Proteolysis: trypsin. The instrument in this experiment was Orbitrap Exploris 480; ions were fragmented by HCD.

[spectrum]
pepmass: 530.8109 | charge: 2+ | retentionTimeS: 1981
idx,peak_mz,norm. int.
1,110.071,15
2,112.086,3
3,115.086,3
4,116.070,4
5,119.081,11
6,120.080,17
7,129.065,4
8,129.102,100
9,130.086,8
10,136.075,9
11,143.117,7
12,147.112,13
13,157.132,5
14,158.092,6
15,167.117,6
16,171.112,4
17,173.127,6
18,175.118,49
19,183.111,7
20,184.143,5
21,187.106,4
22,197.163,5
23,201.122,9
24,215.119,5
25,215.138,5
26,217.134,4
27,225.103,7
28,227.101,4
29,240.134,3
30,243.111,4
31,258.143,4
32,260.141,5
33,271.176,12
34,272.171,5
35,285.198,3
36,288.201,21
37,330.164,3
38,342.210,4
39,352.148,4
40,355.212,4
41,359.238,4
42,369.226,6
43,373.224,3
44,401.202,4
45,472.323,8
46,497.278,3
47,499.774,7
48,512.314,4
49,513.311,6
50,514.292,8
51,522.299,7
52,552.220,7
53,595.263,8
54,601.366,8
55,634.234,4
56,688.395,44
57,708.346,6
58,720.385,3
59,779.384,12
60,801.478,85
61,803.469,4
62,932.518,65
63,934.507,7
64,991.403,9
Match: KMLSELAIR
Posterior probability: 0.99
Elemental formula: C46H85N13O13S
Bond coverage: 8 of 8
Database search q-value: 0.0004
Precursor neutral mass: 1059.607 Da
Residues the ladder does not order: none
Fragment annotation: 175.12 = y1 +R, 288.20 = y2 +I, 359.24 = y3 +A, 472.32 = y4 +L, 601.37 = y5 +E, 688.40 = y6 +S, 801.48 = y7 +L, 932.52 = y8 +M, 260.14 = b2 +KM, 373.22 = b3 +L, 158.09 = y1-NH3, 271.18 = y2-NH3, 342.21 = y3-NH3, 243.11 = b2-NH3, 355.21 = b3-H2O, 522.30 = p-NH3^2, 173.13 = internal-LS-CO, 183.11 = internal-LS-H2O, 201.12 = internal-LS, 330.16 = internal-LSE, 401.20 = internal-SELA, 112.09 = imm(R-NH3)